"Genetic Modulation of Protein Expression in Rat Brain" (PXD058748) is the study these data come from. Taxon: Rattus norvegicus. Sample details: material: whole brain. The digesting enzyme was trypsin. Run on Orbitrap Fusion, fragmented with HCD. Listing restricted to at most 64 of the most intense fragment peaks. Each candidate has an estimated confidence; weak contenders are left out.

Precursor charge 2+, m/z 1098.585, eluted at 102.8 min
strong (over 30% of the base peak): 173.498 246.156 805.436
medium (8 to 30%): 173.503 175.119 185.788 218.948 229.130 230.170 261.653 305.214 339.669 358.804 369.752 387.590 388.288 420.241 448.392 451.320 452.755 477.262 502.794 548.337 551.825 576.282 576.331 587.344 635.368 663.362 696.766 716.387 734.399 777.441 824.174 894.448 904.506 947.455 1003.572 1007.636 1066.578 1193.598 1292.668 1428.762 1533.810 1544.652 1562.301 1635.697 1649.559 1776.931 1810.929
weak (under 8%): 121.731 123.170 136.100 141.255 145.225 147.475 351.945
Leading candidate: (tmtpro)-DGVSAAVVVAEMAAFLDAR
Confidence: firm, 99%
Elemental formula: C90[13C]7H159N23[15N]2O30S
Share of listed intensity explained: 53%
Backbone bonds with an ion: 11 of 18
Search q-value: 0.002
Order taken from the database: V9-E11, M12-D17
Explained peaks:
175.119 y1
229.130 y2-NH3
246.156 y2
305.214 tag ion
420.241 b1
477.262 b2
548.337 a3
576.331 b3
635.368 a4
663.362 b4
716.387 b5-H2O
734.399 b5
777.441 a6
805.436 b6
894.448 y8
904.506 b7
1003.572 b8
1193.598 y11
1292.668 y12
1533.810 y15
1776.931 y18